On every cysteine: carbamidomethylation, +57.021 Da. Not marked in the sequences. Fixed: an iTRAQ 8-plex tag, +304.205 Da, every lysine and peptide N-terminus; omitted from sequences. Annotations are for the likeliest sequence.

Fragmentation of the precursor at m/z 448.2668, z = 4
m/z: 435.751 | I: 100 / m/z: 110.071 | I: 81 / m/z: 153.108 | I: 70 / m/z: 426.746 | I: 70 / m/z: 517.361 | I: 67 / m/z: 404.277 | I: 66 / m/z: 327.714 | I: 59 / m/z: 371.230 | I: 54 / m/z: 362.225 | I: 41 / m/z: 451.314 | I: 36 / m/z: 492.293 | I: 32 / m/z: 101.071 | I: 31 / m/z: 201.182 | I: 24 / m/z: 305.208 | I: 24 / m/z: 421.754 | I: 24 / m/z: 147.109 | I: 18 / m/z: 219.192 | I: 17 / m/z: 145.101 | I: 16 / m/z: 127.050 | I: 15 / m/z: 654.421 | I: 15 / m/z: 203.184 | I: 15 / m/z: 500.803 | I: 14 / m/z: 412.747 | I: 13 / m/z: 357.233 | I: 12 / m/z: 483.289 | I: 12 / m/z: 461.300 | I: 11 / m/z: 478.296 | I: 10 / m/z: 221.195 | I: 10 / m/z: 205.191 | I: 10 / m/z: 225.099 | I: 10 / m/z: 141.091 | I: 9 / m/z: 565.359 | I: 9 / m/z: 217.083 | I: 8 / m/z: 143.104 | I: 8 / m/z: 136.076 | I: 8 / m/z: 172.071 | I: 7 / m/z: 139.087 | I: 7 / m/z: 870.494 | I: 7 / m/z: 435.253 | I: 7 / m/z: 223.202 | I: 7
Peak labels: y1 +K 451.314, y2 +N 565.359, b1 +V 404.277, b2 +I 517.361, b3 +H 654.421, b3(2+) 327.714, b4(2+) +S 371.230, b5 +E 870.494, b5(2+) 435.751, b6(2+) +L 492.293, b4-H2O(2+) 362.225, b5-H2O(2+) 426.746, b6-H2O(2+) 483.289, internal GN 172.071, internal SE 217.083, internal HS 225.099, imm(Q) 101.071, imm(H) 110.071, tag ion 305.208
Leading candidate: VIHSELQGGNK
Est. probability: 0.90
Other contenders: none close
PTMs: only the fixed ones; Error: +4.1 ppm; Matched intensity: 69%; Bond coverage: 8 of 10; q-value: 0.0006; Stretches of unproven order: Q7-G9

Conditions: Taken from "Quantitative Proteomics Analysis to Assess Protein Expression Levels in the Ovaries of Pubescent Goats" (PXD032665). The sample derives from Capra hircus. The sample: strain: Anhui white goat; material: ovary; itraq mix: prepubertal and pubertal ovaries. The proteins underwent trypsin digestion. Acquired on Q Exactive HF.